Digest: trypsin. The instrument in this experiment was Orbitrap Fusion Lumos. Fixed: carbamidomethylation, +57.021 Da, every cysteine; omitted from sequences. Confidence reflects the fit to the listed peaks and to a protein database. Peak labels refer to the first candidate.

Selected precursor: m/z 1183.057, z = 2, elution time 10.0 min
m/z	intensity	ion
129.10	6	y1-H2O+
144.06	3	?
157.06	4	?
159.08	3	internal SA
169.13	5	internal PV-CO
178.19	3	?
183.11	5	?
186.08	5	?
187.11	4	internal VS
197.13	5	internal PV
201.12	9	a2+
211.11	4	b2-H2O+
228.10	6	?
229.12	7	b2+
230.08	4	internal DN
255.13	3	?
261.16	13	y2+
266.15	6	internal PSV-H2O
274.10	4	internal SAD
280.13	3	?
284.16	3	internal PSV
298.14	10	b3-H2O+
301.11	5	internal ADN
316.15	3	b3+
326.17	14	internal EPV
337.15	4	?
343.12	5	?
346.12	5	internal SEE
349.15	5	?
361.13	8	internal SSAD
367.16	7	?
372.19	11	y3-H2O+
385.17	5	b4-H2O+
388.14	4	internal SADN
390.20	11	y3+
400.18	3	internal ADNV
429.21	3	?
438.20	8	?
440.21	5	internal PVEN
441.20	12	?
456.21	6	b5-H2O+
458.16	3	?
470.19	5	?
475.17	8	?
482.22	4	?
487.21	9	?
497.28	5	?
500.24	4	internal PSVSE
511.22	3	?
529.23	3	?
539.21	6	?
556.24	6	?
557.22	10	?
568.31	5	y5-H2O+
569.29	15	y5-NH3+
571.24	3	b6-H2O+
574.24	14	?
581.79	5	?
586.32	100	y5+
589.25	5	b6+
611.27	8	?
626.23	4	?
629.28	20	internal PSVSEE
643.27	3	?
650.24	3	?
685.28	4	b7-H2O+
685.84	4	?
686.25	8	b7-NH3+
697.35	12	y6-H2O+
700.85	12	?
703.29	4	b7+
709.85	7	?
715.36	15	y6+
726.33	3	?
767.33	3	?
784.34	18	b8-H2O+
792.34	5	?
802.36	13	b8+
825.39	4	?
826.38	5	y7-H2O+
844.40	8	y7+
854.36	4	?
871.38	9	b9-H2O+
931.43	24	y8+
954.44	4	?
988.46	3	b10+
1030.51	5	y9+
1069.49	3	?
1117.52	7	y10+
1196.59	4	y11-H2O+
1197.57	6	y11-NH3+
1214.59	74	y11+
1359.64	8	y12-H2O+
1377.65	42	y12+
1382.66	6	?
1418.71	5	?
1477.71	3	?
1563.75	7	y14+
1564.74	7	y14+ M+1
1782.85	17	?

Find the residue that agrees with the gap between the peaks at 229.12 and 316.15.
Gap 87.03: serine (S), residue mass 87.03.

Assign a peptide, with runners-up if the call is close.
EVSSADNVSVYPSVSEEPVENK
Conf.: 0.99

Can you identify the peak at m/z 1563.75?
Ion: y14+. m/z: 1563.75. Corresponds to the last 14 residues (SVYPSVSEEPVENK), charge 1+.

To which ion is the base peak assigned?
The signal at m/z 586.32 is annotated y5+: the last 5 residues (PVENK), charge 1+.

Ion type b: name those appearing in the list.
b2, b3, b6, b7, b8 and b10.